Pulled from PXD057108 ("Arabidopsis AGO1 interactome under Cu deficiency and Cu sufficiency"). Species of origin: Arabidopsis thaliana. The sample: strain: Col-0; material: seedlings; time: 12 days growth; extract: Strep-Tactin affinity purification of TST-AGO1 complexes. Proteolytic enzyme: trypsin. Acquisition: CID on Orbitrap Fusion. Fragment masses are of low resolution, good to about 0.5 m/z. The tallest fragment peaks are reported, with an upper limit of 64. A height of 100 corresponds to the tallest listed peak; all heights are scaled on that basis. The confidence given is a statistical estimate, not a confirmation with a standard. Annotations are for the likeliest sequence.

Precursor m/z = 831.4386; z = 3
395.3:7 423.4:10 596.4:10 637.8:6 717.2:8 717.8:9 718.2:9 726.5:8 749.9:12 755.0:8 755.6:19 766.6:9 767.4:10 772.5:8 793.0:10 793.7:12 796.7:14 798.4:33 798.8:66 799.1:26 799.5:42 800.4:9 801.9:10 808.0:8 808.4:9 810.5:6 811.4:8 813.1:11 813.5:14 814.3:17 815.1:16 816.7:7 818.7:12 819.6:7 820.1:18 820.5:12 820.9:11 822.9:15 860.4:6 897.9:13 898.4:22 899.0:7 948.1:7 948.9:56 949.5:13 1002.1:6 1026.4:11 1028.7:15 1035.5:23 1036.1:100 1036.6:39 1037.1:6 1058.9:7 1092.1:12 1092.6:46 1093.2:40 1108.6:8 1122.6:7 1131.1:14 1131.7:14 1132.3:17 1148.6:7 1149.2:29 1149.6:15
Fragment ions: [(423.4, "b(4)"), (637.8, "y(11)(2+)"), (717.2, "b(13)(2+)"), (755.0, "y(13)(2+)"), (755.6, "b(7)"), (798.4, "b(14)(2+)"), (898.4, "y(16)(2+)"), (948.9, "y(17)(2+)"), (1035.5, "y(18)(2+)"), (1092.1, "y(19)(2+)"), (1131.1, "b(20)(2+)"), (1131.7, "b(10)"), (1148.6, "y(20)(2+)")]
Best match: VPIIC[Propionamide]TGNDFSTLYAPLIRDGR [40%]
Precursor neutral mass: 2491.294 Da